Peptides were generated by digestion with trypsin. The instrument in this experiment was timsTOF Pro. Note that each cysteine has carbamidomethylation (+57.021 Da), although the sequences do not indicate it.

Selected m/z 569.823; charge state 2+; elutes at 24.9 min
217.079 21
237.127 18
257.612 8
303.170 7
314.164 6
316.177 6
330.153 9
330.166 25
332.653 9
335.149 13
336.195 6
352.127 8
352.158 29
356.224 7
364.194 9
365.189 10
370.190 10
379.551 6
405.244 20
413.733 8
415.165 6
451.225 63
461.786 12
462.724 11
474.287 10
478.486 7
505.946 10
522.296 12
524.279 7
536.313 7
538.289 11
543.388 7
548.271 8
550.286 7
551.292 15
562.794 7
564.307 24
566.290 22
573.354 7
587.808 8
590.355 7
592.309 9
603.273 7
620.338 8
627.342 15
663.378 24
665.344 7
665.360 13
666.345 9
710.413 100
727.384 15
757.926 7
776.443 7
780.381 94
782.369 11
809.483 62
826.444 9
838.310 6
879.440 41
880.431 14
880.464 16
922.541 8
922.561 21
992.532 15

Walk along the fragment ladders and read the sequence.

The precursor, m/z 569.823 with charge state 2+, has neutral mass 1137.631 Da.

y series | from C-terminus | start H2O + H+ (19.018):
y? 474.287: +455.269 = a stretch that the mass alone does not identify
y? 573.354: +99.067 = V
y? 710.413: +137.059 = H
y? 809.483: +99.070 = V
y? 922.561: +113.078 = L/I
From the last y ion up to MH+: 216.08 = a mass that would fit D + T, or E + S

Here is the b series, read from the N-terminus and starting from a proton (1.007):
b2 217.079: +216.072 = a mass that would fit D + T, or E + S
b3 330.166: +113.087 = L/I
b5 566.290: +236.124 = a mass that would fit H + V
b6 665.360: +99.070 = V
b7 780.381: +115.021 = D
b8 879.440: +99.059 = V
b9 992.532: +113.092 = L/I
Subtract the last b ion from the whole peptide (MH+, less water): 128.10 = K

From these steps alone: (216.072 Da)LVHVDVLK. Any L could be I.

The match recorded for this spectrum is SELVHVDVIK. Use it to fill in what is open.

216.072 Da is SE, whose residues add up to 216.075.
Calculated mass 1137.639 Da; observed 1137.631 Da.

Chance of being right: 99%
Peak annotations:
  217.079 b2
  330.166 b3
  352.158 HVD internal
  405.244 y7(2+)
  451.225 VHVD internal
  461.786 y8(2+)
  474.287 y4
  538.289 a5
  548.271 b5-H2O
  566.290 b5
  573.354 y5
  665.360 b6
  710.413 y6
  780.381 b7
  809.483 y7
  879.440 b8
  922.561 y8
  992.532 b9